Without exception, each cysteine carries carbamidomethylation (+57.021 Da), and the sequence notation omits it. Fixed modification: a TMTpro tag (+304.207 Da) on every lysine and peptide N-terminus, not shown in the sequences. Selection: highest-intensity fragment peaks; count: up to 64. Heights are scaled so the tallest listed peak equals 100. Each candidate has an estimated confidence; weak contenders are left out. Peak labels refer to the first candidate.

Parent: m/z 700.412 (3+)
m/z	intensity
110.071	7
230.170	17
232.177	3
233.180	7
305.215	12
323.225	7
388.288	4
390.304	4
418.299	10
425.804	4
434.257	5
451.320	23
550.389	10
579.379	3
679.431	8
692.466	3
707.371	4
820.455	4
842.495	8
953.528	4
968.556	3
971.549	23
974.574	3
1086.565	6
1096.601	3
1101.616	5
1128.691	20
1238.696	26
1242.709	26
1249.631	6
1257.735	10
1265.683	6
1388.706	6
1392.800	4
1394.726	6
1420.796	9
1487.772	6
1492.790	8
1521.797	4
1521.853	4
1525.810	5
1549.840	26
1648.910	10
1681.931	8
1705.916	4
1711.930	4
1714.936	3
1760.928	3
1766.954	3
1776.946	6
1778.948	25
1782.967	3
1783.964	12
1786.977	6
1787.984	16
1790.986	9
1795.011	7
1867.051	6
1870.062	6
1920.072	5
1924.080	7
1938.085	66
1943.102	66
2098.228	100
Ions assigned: 305.215 whole tag | 390.304 a1 | 418.299 b1 | 425.804 b2++ | 451.320 y1 | 550.389 y2 | 679.431 y3 | 842.495 y4 | 953.528 y5-H2O | 1086.565 y6 | 1128.691 b4 | 1249.631 y7 | 1257.735 b5 | 1392.800 a6 | 1420.796 b6 | 1521.853 a7 | 1549.840 b7 | 1648.910 b8 | 1681.931 y8
Peptide matches:
* IKYDEYEVK [99%]
Modifications: only the fixed ones; Molecular formula: C79[13C]21H158N14[15N]6O27; Explained intensity: 25%; Cleavages seen: 8 of 8; Protein: Endoplasmic reticulum membrane adapter protein XK (Xk, Q5GH61); Protein positions: 193-201; Protein's organism: Rattus norvegicus; Neutral mass: 2098.214 Da; Order not fixed by the main ion series: none

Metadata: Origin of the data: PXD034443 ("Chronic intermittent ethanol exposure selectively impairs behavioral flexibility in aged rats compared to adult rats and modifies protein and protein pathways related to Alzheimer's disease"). Species: Rattus norvegicus. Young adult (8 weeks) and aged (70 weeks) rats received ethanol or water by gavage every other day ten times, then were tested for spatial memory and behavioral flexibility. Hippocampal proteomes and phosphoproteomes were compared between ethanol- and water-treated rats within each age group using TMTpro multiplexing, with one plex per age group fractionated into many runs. The sample: material: hippocampus; time: young adult (8 weeks old at start); tmt mix: ethanol gavage and water gavage rats; fraction: 6. The digesting enzyme was trypsin. The spectra were recorded on Q Exactive HF.